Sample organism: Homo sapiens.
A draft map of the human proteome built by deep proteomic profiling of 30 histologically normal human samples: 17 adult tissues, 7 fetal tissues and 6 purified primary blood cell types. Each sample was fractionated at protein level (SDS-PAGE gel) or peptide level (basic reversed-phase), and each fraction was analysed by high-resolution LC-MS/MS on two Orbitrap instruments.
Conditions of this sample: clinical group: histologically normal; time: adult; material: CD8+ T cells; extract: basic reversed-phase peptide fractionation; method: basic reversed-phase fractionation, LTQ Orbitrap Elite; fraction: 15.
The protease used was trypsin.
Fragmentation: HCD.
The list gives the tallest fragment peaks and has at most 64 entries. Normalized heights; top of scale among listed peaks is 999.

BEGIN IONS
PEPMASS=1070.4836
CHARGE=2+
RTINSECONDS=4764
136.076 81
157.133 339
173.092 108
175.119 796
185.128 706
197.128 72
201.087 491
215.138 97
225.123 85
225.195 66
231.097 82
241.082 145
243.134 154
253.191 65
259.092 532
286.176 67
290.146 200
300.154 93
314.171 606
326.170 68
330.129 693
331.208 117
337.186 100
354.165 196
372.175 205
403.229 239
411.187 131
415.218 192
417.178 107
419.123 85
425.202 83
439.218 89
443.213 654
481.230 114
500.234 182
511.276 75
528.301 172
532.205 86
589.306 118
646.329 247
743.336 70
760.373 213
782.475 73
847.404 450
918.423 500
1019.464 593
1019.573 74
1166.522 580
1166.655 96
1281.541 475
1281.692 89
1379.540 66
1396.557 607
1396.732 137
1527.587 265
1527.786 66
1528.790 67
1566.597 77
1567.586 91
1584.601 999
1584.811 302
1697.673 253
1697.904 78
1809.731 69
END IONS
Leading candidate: IAEELGMDDFTASNGWLDR (confidence 0.99)
PTMs: none | Molecular formula: C92H138N24O33S | Theoretical neutral mass: 2138.9579 Da | Precursor error: -2.4 ppm | Cleavages seen: 10 of 18 | Protein match: Major centromere autoantigen B (CENPB, P07199) | Location: 107-125 | Organism: Homo sapiens | Neutral mass: 2138.953 Da
Fragment annotation:
mz,ion
175.119,y1
290.146,y2
403.229,y3
589.306,y4
646.329,y5
760.373,y6
847.404,y7
185.128,b2
314.171,b3
443.213,b4
425.202,b4-H2O
157.133,a2
286.176,a3
415.218,a4
300.154,int ELG
330.129,int AEE
354.165,int EEL-H2O
372.175,int EEL
417.178,int LGMD
419.123,int GMDD